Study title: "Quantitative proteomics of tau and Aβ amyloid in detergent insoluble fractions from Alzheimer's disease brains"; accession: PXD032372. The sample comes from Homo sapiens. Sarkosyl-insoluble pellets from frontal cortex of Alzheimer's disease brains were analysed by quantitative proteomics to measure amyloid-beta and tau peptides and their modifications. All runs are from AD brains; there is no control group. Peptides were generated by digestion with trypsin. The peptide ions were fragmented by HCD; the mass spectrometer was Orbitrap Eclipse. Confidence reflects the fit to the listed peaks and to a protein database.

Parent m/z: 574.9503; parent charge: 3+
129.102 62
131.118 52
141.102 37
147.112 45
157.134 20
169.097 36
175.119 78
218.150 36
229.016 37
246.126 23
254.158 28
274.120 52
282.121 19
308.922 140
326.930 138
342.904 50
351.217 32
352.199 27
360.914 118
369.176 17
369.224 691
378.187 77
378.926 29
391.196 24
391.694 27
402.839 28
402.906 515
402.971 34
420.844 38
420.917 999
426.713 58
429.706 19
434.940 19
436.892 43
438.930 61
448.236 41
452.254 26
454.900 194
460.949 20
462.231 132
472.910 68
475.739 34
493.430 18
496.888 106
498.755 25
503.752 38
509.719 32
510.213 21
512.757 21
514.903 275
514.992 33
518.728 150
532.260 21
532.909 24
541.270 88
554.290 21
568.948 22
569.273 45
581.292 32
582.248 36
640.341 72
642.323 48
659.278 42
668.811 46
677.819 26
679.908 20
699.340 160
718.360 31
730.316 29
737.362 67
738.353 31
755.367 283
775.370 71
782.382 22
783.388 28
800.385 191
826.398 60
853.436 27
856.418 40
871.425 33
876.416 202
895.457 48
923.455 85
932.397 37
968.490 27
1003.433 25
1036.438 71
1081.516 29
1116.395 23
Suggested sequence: RPKEEDPATGTGDPPR
Confidence: high
Modified residues: none
Formula: C71H115N23O27
Monoisotopic mass: 1721.8333 Da
Precursor mass error: -2.4 ppm
Protein match: Ubiquitin carboxyl-terminal hydrolase 5 (USP5, P45974)
Neutral mass: 1721.829 Da
Stretches of unproven order: R1-P2, K3-E5, G12-D13
Fragment annotation:
175.119  y(1)
369.224  y(3)
541.270  y(5)
642.323  y(6)
699.340  y(7)
800.385  y(8)
871.425  y(9)
254.158  b(2)
640.341  b(5)
755.367  b(6)
378.187  b(6)(2+)
426.713  b(7)(2+)
923.455  b(8)
462.231  b(8)(2+)
512.757  b(9)(2+)
1081.516  b(10)
677.819  b(13)(2+)
352.199  y(3)-17
782.382  y(8)-18
391.694  y(8)-18(2+)
475.739  y(10)-18(2+)
737.362  b(6)-18
503.752  b(9)-18(2+)
532.260  b(10)-18(2+)
668.811  b(13)-18(2+)
895.457  a(8)
568.948  prec-18(3+)
569.273  prec-17(3+)
Looks chimeric with: LC[+57.0215]TGHEYAAK, 2+, precursor 575.27. Ions: y(1) 147.112, y(2) 218.150, b(2) 274.120, y(5) 581.292, y(7) 775.370, y(8) 876.416, b(8) 932.397, b(9) 1003.433